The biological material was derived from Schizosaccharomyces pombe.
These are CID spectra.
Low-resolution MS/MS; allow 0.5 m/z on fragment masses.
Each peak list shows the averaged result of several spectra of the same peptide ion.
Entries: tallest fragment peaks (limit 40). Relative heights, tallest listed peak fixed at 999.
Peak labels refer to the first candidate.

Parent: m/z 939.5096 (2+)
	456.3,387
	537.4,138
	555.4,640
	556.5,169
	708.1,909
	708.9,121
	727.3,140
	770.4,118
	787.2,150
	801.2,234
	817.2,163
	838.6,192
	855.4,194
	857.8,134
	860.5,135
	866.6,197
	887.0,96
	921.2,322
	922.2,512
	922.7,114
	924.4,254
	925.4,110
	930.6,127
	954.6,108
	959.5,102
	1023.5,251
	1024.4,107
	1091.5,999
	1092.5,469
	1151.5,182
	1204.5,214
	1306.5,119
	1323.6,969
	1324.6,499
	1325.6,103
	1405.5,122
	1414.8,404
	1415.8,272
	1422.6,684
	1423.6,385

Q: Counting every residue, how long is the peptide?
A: A total of 17 residues.

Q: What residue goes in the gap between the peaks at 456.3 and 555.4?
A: The gap is 99.1, which matches valine (V), residue mass 99.1.

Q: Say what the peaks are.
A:
mz,ion
456.3,y4
555.4,y5 +V
727.3,y7 +GD
855.4,y8 +Q
954.6,y9 +V
1091.5,y10 +H
1204.5,y11 +I
1414.8,y13 +PL
708.1,y13^2
801.2,y15^2 +GE
787.2,b7
924.4,b8 +H
1023.5,b9 +V
1151.5,b10 +Q
1323.6,b12 +GD
1422.6,b13 +V
866.6,b16^2 +PLV
770.4,b7-17
1306.5,b12-17
1405.5,b13-17
537.4,y10-18^2 or y5-18
930.6,prec-18^2
556.5,y5 iso1
925.4,b8 iso1
1024.4,b9 iso1
1092.5,y10 iso1
1324.6,b12 iso1
1415.8,y13 iso1
1423.6,b13 iso1

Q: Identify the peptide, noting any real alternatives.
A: YNGEPLIHVQGDVPLVK 99%